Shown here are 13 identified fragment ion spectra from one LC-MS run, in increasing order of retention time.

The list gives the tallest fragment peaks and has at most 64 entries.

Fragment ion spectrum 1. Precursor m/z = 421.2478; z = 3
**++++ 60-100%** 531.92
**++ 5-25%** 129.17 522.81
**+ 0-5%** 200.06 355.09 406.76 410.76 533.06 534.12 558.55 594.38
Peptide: AKPATAKGQYVK
Est. probability: 0.90
Intensity explained: 92%
Explained peaks: 531.92 = y10^2; 129.17 = y1-H2O; 522.81 = y10-H2O^2; 200.06 = b2

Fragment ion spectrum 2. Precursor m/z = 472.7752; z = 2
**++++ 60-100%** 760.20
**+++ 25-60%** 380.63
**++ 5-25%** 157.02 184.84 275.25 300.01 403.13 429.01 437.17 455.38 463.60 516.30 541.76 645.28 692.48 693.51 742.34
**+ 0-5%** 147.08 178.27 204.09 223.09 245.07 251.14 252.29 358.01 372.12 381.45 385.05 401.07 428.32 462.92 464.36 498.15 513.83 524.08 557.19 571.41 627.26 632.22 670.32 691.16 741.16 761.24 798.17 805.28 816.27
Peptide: AIDEIKAGK
Est. probability: 0.99
Intensity explained: 78%
Explained peaks: 760.20 = y7; 380.63 = y7^2; 645.28 = y6; 184.84 = b2; 516.30 = y5; 463.60 = p-H2O^2; 742.34 = y7-H2O; 157.02 = a2; 437.17 = y8^2; 403.13 = y4; 429.01 = b4; 300.01 = b3; 275.25 = y3; 761.24 = y7 M+1; 741.16 = b7; 798.17 = b8; 401.07 = a4; 204.09 = y2

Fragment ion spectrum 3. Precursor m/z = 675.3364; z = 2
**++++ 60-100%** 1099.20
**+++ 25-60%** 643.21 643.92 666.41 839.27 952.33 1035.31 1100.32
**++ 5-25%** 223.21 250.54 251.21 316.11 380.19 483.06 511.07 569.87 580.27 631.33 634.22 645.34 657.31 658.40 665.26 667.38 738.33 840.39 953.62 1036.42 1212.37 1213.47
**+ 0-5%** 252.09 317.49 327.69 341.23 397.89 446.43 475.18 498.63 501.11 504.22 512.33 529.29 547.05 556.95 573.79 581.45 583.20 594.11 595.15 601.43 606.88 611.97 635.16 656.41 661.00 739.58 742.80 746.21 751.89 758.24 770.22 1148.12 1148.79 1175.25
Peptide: HIM(+15.99)ITASGSNFR
Est. probability: 0.99
Intensity explained: 54%
Explained peaks: 1099.20 = y10; 1100.32 = y10 M+1; 666.41 = p-H2O^2; 839.27 = y8; 952.33 = y9; 251.21 = b2; 511.07 = b4; 223.21 = a2; 380.19 = b3-H2O; 738.33 = y7; 1212.37 = y11; 483.06 = a4; 580.27 = y5; 840.39 = y8 M+1; 665.26 = b6-H2O; 606.88 = y11^2; 770.22 = b7; 581.45 = y5 M+1; 594.11 = b5-H2O

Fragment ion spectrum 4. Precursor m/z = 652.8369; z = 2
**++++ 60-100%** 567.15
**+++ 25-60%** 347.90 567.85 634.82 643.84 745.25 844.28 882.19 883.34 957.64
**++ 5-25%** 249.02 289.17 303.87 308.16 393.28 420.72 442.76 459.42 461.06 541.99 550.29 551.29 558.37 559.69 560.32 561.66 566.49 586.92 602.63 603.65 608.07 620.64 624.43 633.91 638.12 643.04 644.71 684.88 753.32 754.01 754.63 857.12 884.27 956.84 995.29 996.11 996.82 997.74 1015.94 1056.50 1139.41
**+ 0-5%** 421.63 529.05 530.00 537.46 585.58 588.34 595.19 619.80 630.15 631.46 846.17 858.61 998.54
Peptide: M(+15.99)TVIVNGDGLGGR
Est. probability: 0.99
Intensity explained: 31%
Explained peaks: 844.28 = y9; 643.84 = p-H2O^2; 957.64 = y10; 745.25 = y8; 347.90 = b3; 461.06 = b4; 560.32 = b5; 1056.50 = y11; 289.17 = y3; 249.02 = b2; 1139.41 = y12-H2O; 846.17 = b8

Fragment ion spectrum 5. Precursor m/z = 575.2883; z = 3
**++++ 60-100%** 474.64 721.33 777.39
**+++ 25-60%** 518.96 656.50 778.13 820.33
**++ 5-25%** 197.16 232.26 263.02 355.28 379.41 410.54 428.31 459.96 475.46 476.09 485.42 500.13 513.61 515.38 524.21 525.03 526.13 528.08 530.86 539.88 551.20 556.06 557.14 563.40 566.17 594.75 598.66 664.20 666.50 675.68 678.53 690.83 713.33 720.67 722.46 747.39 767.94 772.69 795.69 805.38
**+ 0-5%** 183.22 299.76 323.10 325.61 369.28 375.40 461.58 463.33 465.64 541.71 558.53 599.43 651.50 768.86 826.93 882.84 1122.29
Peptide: GILEDYDRC(+57.02)KLEGR
Est. probability: 0.99
Intensity explained: 42%
Explained peaks: 777.39 = y12^2; 721.33 = y11^2; 474.64 = y4; 518.96 = y12^3; 656.50 = y10^2; 598.66 = y9^2; 232.26 = y2; 459.96 = y7^2; 475.46 = y4 M+1

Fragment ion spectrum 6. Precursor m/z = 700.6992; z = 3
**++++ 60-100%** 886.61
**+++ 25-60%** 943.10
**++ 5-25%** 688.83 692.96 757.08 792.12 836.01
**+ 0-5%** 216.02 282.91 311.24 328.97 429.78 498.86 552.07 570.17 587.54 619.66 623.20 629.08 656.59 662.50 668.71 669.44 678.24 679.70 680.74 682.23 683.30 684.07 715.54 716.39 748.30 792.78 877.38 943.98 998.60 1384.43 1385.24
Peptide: NTITSAQPTNYQKFPYVK
Est. probability: 0.90
Intensity explained: 74%
Explained peaks: 886.61 = y15^2; 943.10 = y16^2; 836.01 = y14^2; 757.08 = y12^2; 692.96 = y11^2; 792.78 = y13^2; 328.97 = b3; 629.08 = y16^3; 311.24 = b3-H2O

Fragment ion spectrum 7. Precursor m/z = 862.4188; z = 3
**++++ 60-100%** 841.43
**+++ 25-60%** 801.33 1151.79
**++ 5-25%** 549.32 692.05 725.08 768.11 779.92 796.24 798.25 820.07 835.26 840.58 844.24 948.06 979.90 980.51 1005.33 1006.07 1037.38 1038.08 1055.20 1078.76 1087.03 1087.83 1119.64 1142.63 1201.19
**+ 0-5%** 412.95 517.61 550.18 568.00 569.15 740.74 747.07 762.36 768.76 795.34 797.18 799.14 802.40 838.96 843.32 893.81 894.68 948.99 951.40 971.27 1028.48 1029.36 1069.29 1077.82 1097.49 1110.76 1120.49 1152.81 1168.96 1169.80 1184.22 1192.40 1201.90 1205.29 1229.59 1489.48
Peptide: ALVEVDGDM(+15.99)EKAVDYLRENGM(+15.99)AK
Est. probability: 0.99
Intensity explained: 29%
Explained peaks: 801.33 = y21^3; 1151.79 = y20^2; 979.90 = y17^2; 1037.38 = y18^2; 1087.03 = y19^2; 768.11 = y20^3; 1201.19 = y21^2; 1142.63 = y20-H2O^2; 549.32 = y9^2; 1097.49 = y9; 951.40 = y16^2

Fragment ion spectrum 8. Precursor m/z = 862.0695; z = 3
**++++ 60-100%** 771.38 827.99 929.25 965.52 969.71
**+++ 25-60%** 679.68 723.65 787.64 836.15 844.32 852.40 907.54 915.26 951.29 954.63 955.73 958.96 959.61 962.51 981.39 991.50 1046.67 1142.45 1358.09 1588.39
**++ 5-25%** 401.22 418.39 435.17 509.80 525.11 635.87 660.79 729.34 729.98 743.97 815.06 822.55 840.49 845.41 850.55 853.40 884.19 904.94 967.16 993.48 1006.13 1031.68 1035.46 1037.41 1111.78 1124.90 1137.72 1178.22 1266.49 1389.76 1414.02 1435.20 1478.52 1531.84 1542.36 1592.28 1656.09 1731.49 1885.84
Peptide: YADYSEIQDGDTIAIPNDVTNGGR
Est. probability: 0.90
Intensity explained: 20%
Explained peaks: 929.25 = y9; 827.99 = b15^2; 1142.45 = b10; 679.68 = b12^2; 991.50 = b18^2; 1542.36 = b14; 729.34 = b6; 993.48 = y19^2

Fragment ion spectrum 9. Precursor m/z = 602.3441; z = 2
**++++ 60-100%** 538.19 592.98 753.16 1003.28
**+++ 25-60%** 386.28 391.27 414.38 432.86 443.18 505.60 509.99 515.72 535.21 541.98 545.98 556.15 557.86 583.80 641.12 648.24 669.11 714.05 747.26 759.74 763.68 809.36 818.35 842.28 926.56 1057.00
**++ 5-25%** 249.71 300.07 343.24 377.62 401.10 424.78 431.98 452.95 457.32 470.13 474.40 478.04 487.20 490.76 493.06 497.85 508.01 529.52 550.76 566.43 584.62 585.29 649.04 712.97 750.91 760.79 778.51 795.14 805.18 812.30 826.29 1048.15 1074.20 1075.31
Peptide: LSGGAAVIGSIMK
Est. probability: 0.99
Intensity explained: 37%
Explained peaks: 538.19 = b7-H2O; 1003.28 = y11; 592.98 = p-H2O^2; 545.98 = y12^2; 648.24 = y6; 818.35 = y8; 669.11 = b8; 386.28 = b5; 535.21 = y5; 556.15 = b7; 391.27 = y3; 747.26 = y7; 926.56 = b11; 478.04 = y4; 457.32 = b6

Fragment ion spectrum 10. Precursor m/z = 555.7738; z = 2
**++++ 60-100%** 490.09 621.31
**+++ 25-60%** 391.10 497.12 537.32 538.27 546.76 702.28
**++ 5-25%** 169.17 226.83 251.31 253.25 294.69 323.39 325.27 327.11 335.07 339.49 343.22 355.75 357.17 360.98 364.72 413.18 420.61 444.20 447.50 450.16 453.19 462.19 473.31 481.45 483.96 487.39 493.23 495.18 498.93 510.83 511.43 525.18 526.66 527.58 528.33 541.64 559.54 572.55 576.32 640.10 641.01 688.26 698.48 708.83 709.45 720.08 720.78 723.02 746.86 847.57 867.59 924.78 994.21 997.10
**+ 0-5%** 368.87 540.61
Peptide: WGFVPDYAR
Est. probability: 0.98
Intensity explained: 38%
Explained peaks: 621.31 = y5; 490.09 = b4; 546.76 = p-H2O^2; 391.10 = b3; 702.28 = b6; 867.59 = y7; 720.08 = y6

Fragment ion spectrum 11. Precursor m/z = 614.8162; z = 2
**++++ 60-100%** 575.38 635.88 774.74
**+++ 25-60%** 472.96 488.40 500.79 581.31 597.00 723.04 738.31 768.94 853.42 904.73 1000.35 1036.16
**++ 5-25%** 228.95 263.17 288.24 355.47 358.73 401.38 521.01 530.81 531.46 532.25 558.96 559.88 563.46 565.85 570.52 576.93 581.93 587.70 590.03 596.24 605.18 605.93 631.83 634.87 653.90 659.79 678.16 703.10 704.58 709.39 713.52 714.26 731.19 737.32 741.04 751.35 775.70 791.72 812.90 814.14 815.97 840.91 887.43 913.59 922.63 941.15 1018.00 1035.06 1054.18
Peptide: EVFDYSSLIR
Est. probability: 0.99
Intensity explained: 31%
Explained peaks: 575.38 = y5; 1000.35 = y8; 738.31 = y6; 472.96 = b4-H2O; 853.42 = y7; 500.79 = y8^2; 488.40 = y4; 288.24 = y2 or y5^2; 741.04 = b6; 401.38 = y3; 228.95 = b2; 605.93 = p-H2O^2; 941.15 = b8

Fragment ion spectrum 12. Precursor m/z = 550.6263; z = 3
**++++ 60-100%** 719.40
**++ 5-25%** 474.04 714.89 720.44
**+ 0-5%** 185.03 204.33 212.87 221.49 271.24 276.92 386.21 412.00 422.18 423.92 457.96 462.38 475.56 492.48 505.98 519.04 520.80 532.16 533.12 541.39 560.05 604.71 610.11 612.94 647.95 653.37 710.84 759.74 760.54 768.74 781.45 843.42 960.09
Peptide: LVSMTDMLNKALEGK
Est. probability: 0.90
Intensity explained: 62%
Explained peaks: 719.40 = y13^2; 714.89 = b13-H2O^2; 532.16 = b5; 759.74 = y14-H2O^2; 610.11 = y11^2; 768.74 = y14^2

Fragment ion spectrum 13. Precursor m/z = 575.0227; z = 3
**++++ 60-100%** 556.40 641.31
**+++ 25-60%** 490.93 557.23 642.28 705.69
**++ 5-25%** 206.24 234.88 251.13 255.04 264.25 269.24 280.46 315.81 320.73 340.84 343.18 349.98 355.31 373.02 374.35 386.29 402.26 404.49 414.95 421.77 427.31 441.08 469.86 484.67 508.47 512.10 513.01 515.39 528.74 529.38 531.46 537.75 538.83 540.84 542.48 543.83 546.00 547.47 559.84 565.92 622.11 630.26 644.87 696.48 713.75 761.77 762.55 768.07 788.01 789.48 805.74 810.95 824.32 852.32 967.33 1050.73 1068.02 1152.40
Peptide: LSLKPVADRLAELLGK
Est. probability: 0.99
Intensity explained: 26%
Explained peaks: 641.31 = y12^2; 705.69 = y13^2; 490.93 = b9^2; 805.74 = y15^2; 547.47 = b10^2; 280.46 = y5^2; 824.32 = b8; 315.81 = y6^2; 355.31 = b7^2; 469.86 = b13^3; 630.26 = y6

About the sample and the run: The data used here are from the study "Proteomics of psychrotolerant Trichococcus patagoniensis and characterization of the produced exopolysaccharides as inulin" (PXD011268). Origin (species): Trichococcus patagoniensis. The study examines cold adaptation in the psychrotolerant bacterium Trichococcus patagoniensis, which grows best at 30 °C but can grow below 0 °C and produces exopolysaccharide in the cold. Proteomes of cells grown at 0 °C and 30 °C were compared in quadruplicate cultures. Each sample was split into 4 gel slices, and the exopolysaccharide was characterised. Enzyme used for proteolysis: trypsin. The spectra come from LTQ Orbitrap, and fragmentation was by CID. Low-resolution MS/MS; allow 0.5 m/z on fragment masses.